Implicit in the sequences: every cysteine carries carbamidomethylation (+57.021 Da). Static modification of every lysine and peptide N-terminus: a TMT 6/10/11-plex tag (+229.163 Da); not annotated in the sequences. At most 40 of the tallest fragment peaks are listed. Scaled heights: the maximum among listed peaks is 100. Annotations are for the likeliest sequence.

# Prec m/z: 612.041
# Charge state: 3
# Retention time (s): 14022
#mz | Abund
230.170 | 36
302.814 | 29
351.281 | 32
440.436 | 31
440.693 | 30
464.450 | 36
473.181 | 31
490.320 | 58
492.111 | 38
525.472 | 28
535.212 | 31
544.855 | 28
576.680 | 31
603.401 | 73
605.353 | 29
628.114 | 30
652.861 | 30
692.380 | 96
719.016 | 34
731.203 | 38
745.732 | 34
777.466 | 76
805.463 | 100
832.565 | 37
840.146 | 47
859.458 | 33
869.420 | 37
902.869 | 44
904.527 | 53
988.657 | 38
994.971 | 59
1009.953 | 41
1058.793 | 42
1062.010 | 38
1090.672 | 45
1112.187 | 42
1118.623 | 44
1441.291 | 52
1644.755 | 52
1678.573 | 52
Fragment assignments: 490.320 = y2 +NK, 603.401 = y3 +I, 605.353 = b3 +VFE, 692.380 = b4 +S, 805.463 = b5 +L, 904.527 = b6 +V, 1118.623 = b8 +VD, 777.466 = a5, 230.170 = intact tag
Best candidate: VFESLVVDLINK
Posterior probability: 99%
Matched intensity: 33%
Cleavages seen: 7 of 11
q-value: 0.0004
Observed mass: 1833.101 Da
Residues the ladder does not order: V1-E3, V7-D8, N11-K12

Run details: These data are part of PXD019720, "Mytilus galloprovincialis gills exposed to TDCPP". Source species: Mytilus galloprovincialis. Experimental condition: run type: fraction series; material: gills; mixed conditions: control, solvent control (acetone) and TDCPP 10 µg/L at 7 and 28 days; extract: high pH reversed-phase peptide fraction; fraction: fraction 7. The digest was prepared with trypsin. Acquisition instrument: LTQ Orbitrap Elite.